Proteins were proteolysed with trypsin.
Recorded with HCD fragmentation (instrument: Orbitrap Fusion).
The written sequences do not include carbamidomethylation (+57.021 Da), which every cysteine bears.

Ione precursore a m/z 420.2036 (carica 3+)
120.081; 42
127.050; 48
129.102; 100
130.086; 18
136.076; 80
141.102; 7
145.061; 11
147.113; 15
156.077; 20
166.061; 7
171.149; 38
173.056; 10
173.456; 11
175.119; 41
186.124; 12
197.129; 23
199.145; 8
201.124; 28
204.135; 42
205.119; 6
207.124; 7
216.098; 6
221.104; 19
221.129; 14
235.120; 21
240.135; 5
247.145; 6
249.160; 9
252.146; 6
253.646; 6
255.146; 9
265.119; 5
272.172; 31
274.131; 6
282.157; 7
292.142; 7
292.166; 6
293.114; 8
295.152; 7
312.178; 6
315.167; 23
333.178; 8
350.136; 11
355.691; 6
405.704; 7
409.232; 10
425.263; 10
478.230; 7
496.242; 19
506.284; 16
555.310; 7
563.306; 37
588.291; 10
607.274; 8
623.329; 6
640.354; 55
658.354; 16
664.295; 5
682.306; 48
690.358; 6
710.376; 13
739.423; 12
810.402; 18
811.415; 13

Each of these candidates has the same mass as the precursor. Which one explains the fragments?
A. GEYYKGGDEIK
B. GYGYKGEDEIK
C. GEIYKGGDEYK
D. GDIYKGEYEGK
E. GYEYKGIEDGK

D, that is, GDIYKGEYEGK.

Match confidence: very high, 99%
Peaks accounted for: 129.102 y1-H2O; 136.076 imm(Y); 682.306 y6; 204.135 y2; 315.167 y3-H2O; 496.242 y4; 810.402 y7; 130.086 y1-NH3; 147.113 y1; 186.124 y2-H2O; 350.136 int GEY; 145.061 a2; 173.056 b2; 607.274 y5-H2O; 333.178 y3; 405.704 y7^2; 478.230 y4-H2O; 664.295 y6-H2O